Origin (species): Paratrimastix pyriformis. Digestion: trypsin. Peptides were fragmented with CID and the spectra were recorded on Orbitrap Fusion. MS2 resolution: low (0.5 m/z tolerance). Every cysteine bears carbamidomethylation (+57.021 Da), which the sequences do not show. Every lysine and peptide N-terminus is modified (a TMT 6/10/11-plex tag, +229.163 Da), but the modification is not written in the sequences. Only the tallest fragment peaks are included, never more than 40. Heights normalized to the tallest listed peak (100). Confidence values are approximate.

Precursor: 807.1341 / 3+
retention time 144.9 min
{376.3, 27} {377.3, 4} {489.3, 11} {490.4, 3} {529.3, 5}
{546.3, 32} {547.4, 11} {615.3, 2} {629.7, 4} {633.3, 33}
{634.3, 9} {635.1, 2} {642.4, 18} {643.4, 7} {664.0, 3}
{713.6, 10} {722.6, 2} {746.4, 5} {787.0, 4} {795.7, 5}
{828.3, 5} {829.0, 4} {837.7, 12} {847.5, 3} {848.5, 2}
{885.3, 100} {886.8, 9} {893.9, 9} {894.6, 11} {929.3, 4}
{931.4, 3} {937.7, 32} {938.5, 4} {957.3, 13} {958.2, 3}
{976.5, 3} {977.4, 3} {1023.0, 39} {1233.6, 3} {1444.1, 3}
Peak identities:
376.3 → y1 +K
489.3 → y2 +L
546.3 → y3 +G
633.3 → y4 +S
746.4 → y5 +I
847.5 → y6 +T
976.5 → y7 +E
642.4 → b4
722.6 → b11++
787.0 → b12++ +E
837.7 → b13++ +T
893.9 → b14++ +I
937.7 → b15++ +S
1023.0 → b17++ +GL
664.0 → b10-H2O++
713.6 → b11-H2O++
828.3 → b13-H2O++
885.3 → b14-H2O++
957.3 → b16-H2O++
377.3 → y1 isotope
490.4 → y2 isotope
547.4 → y3 isotope
634.3 → y4 isotope
643.4 → b4 isotope
848.5 → y6 isotope
First choice: SIVLPFNQESVETISGLK
Match confidence: confident
Formula: C104[13C]8H185N23[15N]2O33
Calculated mass: 2418.3776 Da
Mass error: +1.2 ppm
Source protein: Uncharacterized protein (PAPYR_6373, A0ABQ8UFF5)
Protein's organism: Paratrimastix pyriformis